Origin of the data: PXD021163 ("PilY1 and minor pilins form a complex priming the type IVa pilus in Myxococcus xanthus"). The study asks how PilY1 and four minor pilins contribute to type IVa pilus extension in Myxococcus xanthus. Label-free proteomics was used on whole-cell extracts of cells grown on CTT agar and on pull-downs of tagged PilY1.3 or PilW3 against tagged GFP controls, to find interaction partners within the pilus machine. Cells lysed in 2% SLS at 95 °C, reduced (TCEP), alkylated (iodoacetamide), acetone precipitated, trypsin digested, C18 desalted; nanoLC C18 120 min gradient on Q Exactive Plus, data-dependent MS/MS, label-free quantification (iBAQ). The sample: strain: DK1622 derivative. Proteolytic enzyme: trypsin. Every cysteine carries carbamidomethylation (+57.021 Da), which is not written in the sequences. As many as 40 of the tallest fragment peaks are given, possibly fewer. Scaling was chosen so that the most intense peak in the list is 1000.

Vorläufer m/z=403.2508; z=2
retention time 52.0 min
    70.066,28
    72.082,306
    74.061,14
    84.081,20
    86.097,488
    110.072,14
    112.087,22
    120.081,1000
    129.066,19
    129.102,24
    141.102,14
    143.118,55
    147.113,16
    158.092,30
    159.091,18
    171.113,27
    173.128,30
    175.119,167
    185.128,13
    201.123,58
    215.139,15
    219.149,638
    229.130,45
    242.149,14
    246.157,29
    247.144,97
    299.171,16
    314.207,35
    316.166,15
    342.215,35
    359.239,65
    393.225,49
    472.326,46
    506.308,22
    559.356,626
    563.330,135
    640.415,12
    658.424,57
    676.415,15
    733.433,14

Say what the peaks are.
175.119 = y1 +R | 246.157 = y2 +A | 359.239 = y3 +L | 472.326 = y4 +L | 559.356 = y5 +S | 658.424 = y6 +V | 247.144 = b2 +FV | 158.092 = y1-NH3 | 342.215 = y3-NH3 | 640.415 = y6-H2O | 316.166 = b3-H2O | 219.149 = a2 | 173.128 = int(SL-CO) | 185.128 = int(LA) | 201.123 = int(SL) | 314.207 = int(SLL) | 72.082 = immonium V | 86.097 = immonium L/I | 112.087 = immonium R-NH3 | 120.081 = immonium F

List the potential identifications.
FVSLLAR, 0.99